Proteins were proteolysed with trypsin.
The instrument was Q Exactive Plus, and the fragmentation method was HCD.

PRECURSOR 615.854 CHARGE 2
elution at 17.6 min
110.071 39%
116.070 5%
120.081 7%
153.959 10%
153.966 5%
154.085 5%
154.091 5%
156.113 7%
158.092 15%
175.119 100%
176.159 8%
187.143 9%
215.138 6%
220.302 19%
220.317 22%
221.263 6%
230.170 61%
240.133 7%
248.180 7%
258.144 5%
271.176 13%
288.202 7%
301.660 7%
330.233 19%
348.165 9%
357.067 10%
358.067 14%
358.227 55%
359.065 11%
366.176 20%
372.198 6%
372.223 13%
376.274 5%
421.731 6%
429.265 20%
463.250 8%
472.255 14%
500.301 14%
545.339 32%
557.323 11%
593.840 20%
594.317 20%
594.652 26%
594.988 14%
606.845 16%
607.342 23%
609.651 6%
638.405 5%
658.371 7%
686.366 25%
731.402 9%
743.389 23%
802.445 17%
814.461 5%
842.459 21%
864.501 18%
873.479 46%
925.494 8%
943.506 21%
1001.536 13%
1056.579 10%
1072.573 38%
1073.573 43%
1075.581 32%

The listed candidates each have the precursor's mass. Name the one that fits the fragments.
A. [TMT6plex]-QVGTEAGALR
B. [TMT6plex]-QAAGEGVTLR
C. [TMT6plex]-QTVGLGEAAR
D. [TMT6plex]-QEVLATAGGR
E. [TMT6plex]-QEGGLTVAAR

[TMT6plex]-QAAGEGVTLR, candidate B.

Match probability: 99%
Fragment ions: [(158.09, "y1-NH3+"), (175.12, "y1+"), (187.14, "int(TL-CO)"), (215.14, "int(TL)"), (230.17, "intact tag"), (240.13, "int(GVT-H2O)"), (258.14, "int(GVT)"), (271.18, "y2-NH3+"), (288.20, "y2+"), (330.23, "a1+"), (358.23, "b1+"), (372.22, "y3-NH3+"), (429.27, "b2+"), (500.30, "b3+"), (545.34, "y5+"), (557.32, "b4+"), (606.85, "precursor-H2O++"), (607.34, "precursor-NH3++"), (658.37, "a5+"), (686.37, "b5+"), (731.40, "y7+"), (743.39, "b6+"), (802.45, "y8+"), (814.46, "a7+"), (842.46, "b7+"), (873.48, "y9+"), (925.49, "b8-H2O+"), (943.51, "b8+"), (1056.58, "b9+")]